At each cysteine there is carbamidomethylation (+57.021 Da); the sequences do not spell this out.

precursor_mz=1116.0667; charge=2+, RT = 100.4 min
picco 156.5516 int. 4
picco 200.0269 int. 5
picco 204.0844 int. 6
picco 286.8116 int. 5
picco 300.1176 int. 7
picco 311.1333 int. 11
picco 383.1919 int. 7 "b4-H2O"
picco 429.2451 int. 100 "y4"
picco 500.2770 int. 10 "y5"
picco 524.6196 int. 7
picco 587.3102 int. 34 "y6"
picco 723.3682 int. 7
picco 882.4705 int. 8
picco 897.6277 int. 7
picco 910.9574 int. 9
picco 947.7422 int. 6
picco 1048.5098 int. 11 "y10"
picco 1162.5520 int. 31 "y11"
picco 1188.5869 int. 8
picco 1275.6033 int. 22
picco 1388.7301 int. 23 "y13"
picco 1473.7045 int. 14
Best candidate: AVTESINQLINTCTVSAPGQK - 90%
Modified residues: only the fixed ones
Formula: C93H159N27O34S
Mass error: -3.4 ppm
Bonds covered: 6 of 20
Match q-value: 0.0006
From protein: TLN (MEDL_3174, A0A8S3Q0V7)
Location: 1235-1255

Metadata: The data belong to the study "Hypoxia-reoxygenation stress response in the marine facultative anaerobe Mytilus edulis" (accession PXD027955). The sample originates from Mytilus edulis. Experimental condition: material: digestive gland mitochondria; extract: phosphoprotein enrichment; treatment: normoxic control. Digest: trypsin. Analysis was carried out on Q Exactive.